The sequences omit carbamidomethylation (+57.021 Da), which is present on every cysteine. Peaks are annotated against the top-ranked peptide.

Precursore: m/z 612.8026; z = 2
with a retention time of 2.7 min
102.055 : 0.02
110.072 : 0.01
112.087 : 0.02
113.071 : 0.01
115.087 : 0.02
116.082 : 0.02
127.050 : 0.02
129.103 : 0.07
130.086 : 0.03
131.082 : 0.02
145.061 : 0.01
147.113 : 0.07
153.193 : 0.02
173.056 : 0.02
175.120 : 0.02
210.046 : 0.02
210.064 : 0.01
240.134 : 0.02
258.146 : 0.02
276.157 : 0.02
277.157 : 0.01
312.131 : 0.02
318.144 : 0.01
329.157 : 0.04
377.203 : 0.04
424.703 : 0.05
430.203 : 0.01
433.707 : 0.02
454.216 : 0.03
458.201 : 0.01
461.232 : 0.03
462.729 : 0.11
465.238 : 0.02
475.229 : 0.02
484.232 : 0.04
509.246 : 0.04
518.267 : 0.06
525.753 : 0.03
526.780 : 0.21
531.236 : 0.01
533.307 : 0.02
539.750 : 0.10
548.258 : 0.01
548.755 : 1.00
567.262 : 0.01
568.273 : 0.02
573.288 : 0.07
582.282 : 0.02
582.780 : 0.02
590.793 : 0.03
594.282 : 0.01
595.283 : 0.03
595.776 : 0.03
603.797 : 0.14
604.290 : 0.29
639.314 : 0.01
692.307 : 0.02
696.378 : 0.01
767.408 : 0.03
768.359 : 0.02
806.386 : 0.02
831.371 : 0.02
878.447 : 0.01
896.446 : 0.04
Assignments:
147.113,y1 +K
276.157,y2 +E
377.203,y3 +T
533.307,y4 +R
696.378,y5 +Y
767.408,y6 +A
896.446,y7 +E
526.780,y8 2+ +R
173.056,b2 +GD
329.157,b3 +R
458.201,b4 +E
692.307,b6 +AY
424.703,b7 2+ +R
475.229,b8 2+ +T
539.750,b9 2+ +E
129.103,y1-H2O
130.086,y1-NH3
258.146,y2-H2O
878.447,y7-H2O
518.267,y8-NH3 2+
312.131,b3-NH3
831.371,b7-NH3
531.236,b9-NH3 2+
145.061,a2
430.203,a4
603.797,precursor-H2O 2+
604.290,precursor-NH3 2+
102.055,Imm-E
112.087,Imm-R-NH3
Assignment: GDREAYRTEK 0.99
Modified residues: none | Molecular formula: C50H81N17O19 | Mass error: +1.0 ppm | Bond coverage: 8 of 9 | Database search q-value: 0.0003 | Protein match: Plectin/eS10 N-terminal domain-containing protein (rps-10, O01869) | Position in protein: 116-125 | Taxon: Caenorhabditis elegans | Neutral mass: 1223.591 Da | Order not shown by the fragments: G1-D2

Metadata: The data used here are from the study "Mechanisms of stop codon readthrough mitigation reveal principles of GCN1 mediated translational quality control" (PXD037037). Organisms in this study: Caenorhabditis elegans and Homo sapiens. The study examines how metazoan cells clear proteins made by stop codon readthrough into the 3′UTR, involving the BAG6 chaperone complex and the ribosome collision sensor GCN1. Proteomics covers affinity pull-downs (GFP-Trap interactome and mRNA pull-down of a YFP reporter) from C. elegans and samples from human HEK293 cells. The protease here was trypsin. How were the spectra acquired? On Q Exactive HF, using HCD.